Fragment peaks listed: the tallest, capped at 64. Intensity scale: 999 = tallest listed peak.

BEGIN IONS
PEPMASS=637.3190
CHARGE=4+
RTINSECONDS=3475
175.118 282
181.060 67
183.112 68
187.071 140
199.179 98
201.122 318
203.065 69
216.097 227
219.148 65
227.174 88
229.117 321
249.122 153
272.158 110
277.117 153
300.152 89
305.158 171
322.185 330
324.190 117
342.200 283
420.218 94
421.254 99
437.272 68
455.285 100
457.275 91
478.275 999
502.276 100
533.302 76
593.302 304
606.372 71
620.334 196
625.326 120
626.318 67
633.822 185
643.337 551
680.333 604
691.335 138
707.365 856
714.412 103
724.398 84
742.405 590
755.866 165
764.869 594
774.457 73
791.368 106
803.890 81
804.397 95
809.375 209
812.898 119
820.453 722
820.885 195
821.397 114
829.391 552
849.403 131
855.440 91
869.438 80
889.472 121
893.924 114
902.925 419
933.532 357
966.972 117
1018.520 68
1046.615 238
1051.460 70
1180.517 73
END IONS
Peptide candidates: {"KSQLGEVFEFDRTSLESDGVFR": "99%"}
Mods: none
Chemical formula: C112H172N30O38
Explained intensity: 68%
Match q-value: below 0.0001
From protein: Photosystem II CP47 reaction center protein (psbB, A0A6B9XNA4)
Organism: Phaeodactylum tricornutum
Precursor neutral mass: 2545.247 Da
Residues the ladder does not order: K1-L4, G5-E6, R12-S14
Identified fragments:
- 175.12: y1
- 183.11: int SL-H2O
- 187.07: int GE
- 201.12: int SL
- 203.07: int SD
- 216.10: int SQ
- 229.12: int EV
- 249.12: int FE-CO
- 277.12: int FE
- 300.15: int LGE
- 305.16: y2-NH3
- 322.19: y2
- 421.25: y3
- 457.28: b4
- 478.28: y4
- 593.30: y5
- 625.33: b6-H2O
- 626.32: b6-NH3
- 633.82: y11++
- 643.34: b6
- 680.33: y6
- 691.34: y12++
- 714.41: a7
- 724.40: b7-H2O
- 742.41: b7
- 755.87: y13-H2O++
- 764.87: y13++
- 791.37: y7-H2O
- 803.89: b14-H2O++
- 804.40: b14-H2O++ isotope
- 809.38: y7
- 812.90: b14++
- 820.89: y14-NH3++
- 829.39: y14++
- 869.44: b15++
- 889.47: b8
- 893.92: y15-H2O++
- 902.93: y15++
- 1018.52: b9

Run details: The origin of the sample is Phaeodactylum tricornutum. Recorded for this sample: material: cells. Enzyme: trypsin. MS instrument: Q Exactive Plus.